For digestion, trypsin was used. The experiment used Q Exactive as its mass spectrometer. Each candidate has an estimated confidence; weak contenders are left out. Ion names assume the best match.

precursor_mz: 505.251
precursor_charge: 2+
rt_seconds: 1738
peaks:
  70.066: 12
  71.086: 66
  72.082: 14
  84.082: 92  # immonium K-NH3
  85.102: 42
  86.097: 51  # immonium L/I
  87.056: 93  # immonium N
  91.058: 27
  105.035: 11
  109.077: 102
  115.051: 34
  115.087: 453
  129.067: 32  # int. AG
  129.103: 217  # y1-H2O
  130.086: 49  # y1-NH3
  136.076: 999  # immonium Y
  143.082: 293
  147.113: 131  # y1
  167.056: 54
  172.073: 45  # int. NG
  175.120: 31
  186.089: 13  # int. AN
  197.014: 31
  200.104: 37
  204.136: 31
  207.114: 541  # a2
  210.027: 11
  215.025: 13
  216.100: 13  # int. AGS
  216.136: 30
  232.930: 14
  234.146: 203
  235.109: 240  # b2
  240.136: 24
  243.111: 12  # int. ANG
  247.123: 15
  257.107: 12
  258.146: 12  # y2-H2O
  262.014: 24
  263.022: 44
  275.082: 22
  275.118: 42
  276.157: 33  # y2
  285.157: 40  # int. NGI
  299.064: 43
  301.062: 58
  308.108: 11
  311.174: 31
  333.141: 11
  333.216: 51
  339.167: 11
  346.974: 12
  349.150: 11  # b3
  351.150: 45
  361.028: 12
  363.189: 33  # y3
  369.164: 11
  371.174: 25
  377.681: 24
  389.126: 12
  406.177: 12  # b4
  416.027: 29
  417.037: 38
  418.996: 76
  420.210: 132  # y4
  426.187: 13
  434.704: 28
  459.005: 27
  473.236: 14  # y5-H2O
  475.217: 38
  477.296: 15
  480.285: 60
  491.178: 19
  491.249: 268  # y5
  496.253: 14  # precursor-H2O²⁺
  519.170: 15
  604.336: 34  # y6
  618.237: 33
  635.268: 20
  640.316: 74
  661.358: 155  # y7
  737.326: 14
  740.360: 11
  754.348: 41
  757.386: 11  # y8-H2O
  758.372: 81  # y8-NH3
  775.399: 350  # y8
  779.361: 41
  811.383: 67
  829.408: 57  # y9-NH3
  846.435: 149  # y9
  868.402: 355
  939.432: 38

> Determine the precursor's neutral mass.
First m/z − 1.00728, then × 2: 1008.487 Da.

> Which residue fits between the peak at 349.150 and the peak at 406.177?
The residue mass of glycine (G) is 57.021, which matches the gap of 57.027.

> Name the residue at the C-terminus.
That is lysine (K).

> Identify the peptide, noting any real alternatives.
YANGIAGSEK (0.99)
Probably co-isolated: AAGGNC(+57.02)FVSK, 2+, precursor 505.74. Ions: b2 143.082, b3 200.104, y2 234.146, y3 333.216, y4 480.285, y5 640.316, y7 811.383, y8 868.402